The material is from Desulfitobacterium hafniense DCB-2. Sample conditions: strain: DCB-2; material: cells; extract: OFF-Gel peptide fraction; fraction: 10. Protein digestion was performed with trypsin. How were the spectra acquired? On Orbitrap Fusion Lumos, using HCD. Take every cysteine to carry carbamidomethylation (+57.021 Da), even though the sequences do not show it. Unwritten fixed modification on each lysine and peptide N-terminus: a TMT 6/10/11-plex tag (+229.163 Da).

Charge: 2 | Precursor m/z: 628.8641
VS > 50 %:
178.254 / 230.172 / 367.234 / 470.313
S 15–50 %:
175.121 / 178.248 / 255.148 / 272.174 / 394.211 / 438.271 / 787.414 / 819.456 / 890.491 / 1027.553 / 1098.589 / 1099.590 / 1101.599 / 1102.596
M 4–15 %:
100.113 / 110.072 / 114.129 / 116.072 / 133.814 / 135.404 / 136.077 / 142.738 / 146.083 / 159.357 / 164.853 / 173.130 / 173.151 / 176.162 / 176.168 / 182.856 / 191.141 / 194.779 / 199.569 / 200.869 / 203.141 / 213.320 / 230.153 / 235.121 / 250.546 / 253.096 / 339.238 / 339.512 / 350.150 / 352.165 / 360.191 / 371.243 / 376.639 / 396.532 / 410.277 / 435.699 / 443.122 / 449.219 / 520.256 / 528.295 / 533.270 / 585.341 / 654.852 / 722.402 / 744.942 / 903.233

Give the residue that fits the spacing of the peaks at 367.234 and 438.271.
The spacing comes out at 71.037. That corresponds to alanine (A), residue mass 71.037.

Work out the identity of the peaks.
imm. H 110.072, y1+ 175.121, intact tag 230.172, int. PH 235.121, int. HD 253.096, y2-NH3+ 255.148, y2+ 272.174, a1+ 339.238, int. PHD 350.150, int. HDV 352.165, b1+ 367.234, y3+ 371.243, b5++ 394.211, a2+ 410.277, b2+ 438.271, int. PHDV 449.219, y4+ 470.313, y5+ 585.341, y6+ 722.402, b5+ 787.414, y7+ 819.456, y8+ 890.491

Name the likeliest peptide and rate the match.
HAPHDVVPR
Certainty: confident

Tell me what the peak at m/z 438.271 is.
At m/z 438.271: b2+, corresponding to the first 2 residues (HA), charge 1+.

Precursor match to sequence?
The m/z calculates to 628.8567, so the error is +11.8 ppm.